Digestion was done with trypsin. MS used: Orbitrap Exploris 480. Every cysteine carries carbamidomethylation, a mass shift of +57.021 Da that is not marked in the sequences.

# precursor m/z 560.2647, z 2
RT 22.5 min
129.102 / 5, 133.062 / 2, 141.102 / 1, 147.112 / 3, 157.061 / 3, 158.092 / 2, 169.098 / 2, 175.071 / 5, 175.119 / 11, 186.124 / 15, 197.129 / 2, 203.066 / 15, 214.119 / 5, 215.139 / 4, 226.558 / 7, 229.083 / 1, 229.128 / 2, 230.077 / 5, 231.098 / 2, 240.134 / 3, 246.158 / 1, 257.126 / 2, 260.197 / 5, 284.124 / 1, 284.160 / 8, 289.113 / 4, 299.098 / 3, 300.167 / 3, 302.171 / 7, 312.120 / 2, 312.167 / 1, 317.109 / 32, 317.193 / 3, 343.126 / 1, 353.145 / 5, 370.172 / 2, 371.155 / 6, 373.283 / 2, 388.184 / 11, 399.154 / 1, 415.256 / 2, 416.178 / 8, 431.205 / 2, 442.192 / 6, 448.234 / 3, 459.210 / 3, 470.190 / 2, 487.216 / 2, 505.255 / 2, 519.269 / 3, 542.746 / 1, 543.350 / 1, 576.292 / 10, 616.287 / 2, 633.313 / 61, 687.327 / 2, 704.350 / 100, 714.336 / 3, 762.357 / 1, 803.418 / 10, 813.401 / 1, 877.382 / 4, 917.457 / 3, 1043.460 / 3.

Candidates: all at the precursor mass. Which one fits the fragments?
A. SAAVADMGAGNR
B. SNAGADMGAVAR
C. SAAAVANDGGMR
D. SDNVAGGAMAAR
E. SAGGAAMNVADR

D, sequence SDNVAGGAMAAR. Matches among the b and y ions: 1 for A, 2 for B, 1 for C, 14 for D and 1 for E.

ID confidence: high
What each peak is:
- y1-NH3, 158.092
- a2, 175.071
- y1, 175.119
- NV-CO internal, 186.124
- b2, 203.066
- NV internal, 214.119
- y2-NH3, 229.128
- DN internal, 230.077
- y2, 246.158
- AGGA internal, 257.126
- a3, 289.113
- b3-H2O, 299.098
- y3-NH3, 300.167
- b3, 317.109
- y3, 317.193
- a4, 388.184
- b4-NH3, 399.154
- b4, 416.178
- y4-NH3, 431.205
- y4, 448.234
- b5-NH3, 470.190
- b5, 487.216
- y5, 519.269
- y6, 576.292
- y7-NH3, 616.287
- y7, 633.313
- y8-NH3, 687.327
- y8, 704.350
- y9, 803.418
- y10, 917.457